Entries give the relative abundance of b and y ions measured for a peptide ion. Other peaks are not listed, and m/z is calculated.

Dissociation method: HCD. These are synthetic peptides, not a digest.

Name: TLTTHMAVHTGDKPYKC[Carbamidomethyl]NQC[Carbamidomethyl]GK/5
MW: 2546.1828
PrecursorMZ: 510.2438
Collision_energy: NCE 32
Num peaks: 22
147.113 39 y1
204.134 34 y2
215.139 63 b2
364.165 43 y3
447.700 11 y7^2+
492.223 12 y4
519.238 17 y13^3+
564.924 50 y14^3+
577.758 54 y9^2+
621.626 18 y16^3+
641.805 33 y10^2+
665.306 57 y17^3+
710.992 90 y18^3+
727.829 52 y12^2+
766.297 56 y6
778.353 100 y13^2+
778.358 100 y20^3+
846.883 27 y14^2+
894.392 19 y7
931.935 32 y16^2+
997.456 17 y17^2+
1154.508 28 y9

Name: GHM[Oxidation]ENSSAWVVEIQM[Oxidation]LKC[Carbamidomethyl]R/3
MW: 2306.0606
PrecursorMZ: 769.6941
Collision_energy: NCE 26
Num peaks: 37
175.119 15 y1
195.088 99 b2
335.150 16 y2
342.123 18 b3
426.215 4 y6^2+
463.245 11 y3
471.166 13 b4
482.757 8 y7^2+
508.698 13 b9^2+
547.278 6 y8^2+
558.232 12 b10^2+
576.329 8 y4
585.209 4 b5
596.812 15 y9^2+
607.767 7 b11^2+
646.347 14 y10^2+
672.288 8 b12^2+
723.364 10 y5
739.386 5 y11^2+
774.905 5 y12^2+
818.421 4 y13^2+
830.310 25 b8
851.423 33 y6
861.937 12 y14^2+
918.958 19 y15^2+
964.507 20 y7
983.480 54 y16^2+
986.966 6 b17^2+
1016.389 23 b9
1056.997 100 y17^2+
1093.549 26 y8
1115.458 16 b10
1192.618 36 y9
1214.526 9 b11
1291.686 8 y10
1343.568 4 b12
1477.765 5 y11

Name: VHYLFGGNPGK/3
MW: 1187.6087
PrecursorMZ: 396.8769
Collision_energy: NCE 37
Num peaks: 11
147.113 14 y1
151.097 4 y3^2+
204.134 32 y2
237.135 81 b2
301.187 77 y3
400.198 100 b3
415.230 2 y4
472.251 4 y5
513.282 7 b4
529.273 19 y6
676.341 1 y7

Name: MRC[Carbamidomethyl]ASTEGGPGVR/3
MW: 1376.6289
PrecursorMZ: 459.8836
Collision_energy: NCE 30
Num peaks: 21
175.119 17 y1
214.634 37 y4^2+
243.145 7 y5^2+
260.112 2 b4^2+
274.187 3 y2
288.149 2 b2
303.628 3 b5^2+
331.209 15 y3
428.262 36 y4
448.180 4 b3
485.283 20 y5
519.217 20 b4
542.305 100 y6
606.249 17 b5
623.802 3 y12^2+
671.347 23 y7
707.296 18 b6
772.395 8 y8
836.339 4 b7
893.360 3 b8
950.382 5 b9

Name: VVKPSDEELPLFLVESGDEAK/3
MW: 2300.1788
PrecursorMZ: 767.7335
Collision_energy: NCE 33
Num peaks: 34
147.113 11 y1
199.144 11 b2
218.150 29 y2
327.239 4 b3
347.193 17 y3
378.200 2 b7^2+
417.696 2 y8^2+
424.292 3 b4
442.722 9 b8^2+
462.219 11 y4
474.238 1 y9^2+
499.264 11 b9^2+
511.324 1 b5
519.241 40 y5
547.790 20 b10^2+
604.332 7 b11^2+
606.273 78 y6
626.351 5 b6
652.840 13 y12^2+
677.866 7 b12^2+
709.382 1 y13^2+
734.408 2 b13^2+
735.316 91 y7
755.393 7 b7
834.384 100 y8
884.436 32 b8
947.468 51 y9
997.520 45 b9
1052.028 1 y19^2+
1094.536 48 y10
1207.657 30 b11
1304.673 21 y12
1354.725 9 b12
1467.809 3 b13

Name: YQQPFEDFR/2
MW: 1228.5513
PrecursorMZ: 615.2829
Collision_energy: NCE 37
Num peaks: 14
175.119 12 y1
292.129 44 b2
322.187 100 y2
357.166 1 y5^2+
405.693 3 y6^2+
420.188 7 b3
437.214 12 y3
517.241 1 b4
566.257 7 y4
713.325 12 y5
793.352 5 b6
810.378 80 y6
938.437 14 y7
1066.495 1 y8

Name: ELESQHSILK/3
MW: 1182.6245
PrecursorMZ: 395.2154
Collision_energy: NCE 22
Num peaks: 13
147.113 8 y1
243.134 2 b2
260.197 4 y2
299.190 5 y5^2+
363.219 4 y6^2+
373.281 1 y3
406.735 100 y7^2+
460.313 5 y4
471.256 50 y8^2+
527.798 3 y9^2+
597.372 9 y5
725.430 1 y6
812.462 1 y7

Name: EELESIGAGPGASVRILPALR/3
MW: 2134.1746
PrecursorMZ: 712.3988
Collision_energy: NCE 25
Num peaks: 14
175.119 2 y1
259.092 12 b2
372.177 6 b3
501.219 4 b4
512.835 1 y9^2+
588.251 3 b5
625.391 8 y12^2+
653.901 29 y13^2+
689.420 15 y14^2+
717.931 100 y15^2+
774.473 19 y16^2+
817.989 33 y17^2+
882.510 20 y18^2+
939.052 8 y19^2+

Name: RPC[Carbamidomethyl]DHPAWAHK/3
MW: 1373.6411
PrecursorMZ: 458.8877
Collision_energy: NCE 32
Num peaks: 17
147.113 34 y1
254.161 5 b2
284.172 23 y2
333.642 26 b5^2+
355.193 39 y6^2+
382.169 9 b6^2+
417.687 45 b7^2+
510.727 24 b8^2+
529.219 100 b4
541.288 23 y4
546.246 31 b9^2+
612.325 20 y5
666.278 97 b5
709.378 28 y6
834.368 7 b7
1020.447 4 b8
1091.484 18 b9

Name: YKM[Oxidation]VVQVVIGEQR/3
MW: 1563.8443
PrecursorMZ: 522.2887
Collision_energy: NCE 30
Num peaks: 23
175.119 7 y1
245.124 1 y4^2+
292.166 2 b2
301.666 9 y5^2+
303.178 16 y2
319.173 1 b5^2+
351.201 3 y6^2+
383.202 15 b6^2+
400.735 3 y7^2+
432.220 5 y3
432.736 13 b7^2+
482.270 3 b8^2+
489.242 79 y4
538.269 6 b4
602.326 100 y5
637.338 9 b5
701.394 39 y6
701.398 39 y12^2+
765.396 21 b6
800.462 19 y7
864.465 26 b7
928.521 4 y8
963.533 8 b8

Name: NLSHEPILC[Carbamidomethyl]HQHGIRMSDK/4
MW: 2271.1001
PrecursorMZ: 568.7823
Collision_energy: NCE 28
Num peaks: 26
147.113 20 y1
228.134 48 b2
315.164 5 y8^3+
315.166 5 b3
339.664 4 b6^2+
375.202 5 y6^2+
452.225 4 b4
456.880 5 y11^3+
472.243 6 y8^2+
494.575 5 y12^3+
536.272 24 y9^2+
564.620 18 y14^3+
581.268 14 b5
601.293 4 b10^2+
604.801 31 y10^2+
653.321 34 y16^3+
678.321 14 b6
682.332 100 y17^3+
684.817 35 y11^2+
709.339 30 b18^3+
720.026 12 y18^3+
741.359 41 y12^2+
791.405 19 b7
846.427 70 y14^2+
910.948 22 y15^2+
943.478 5 y8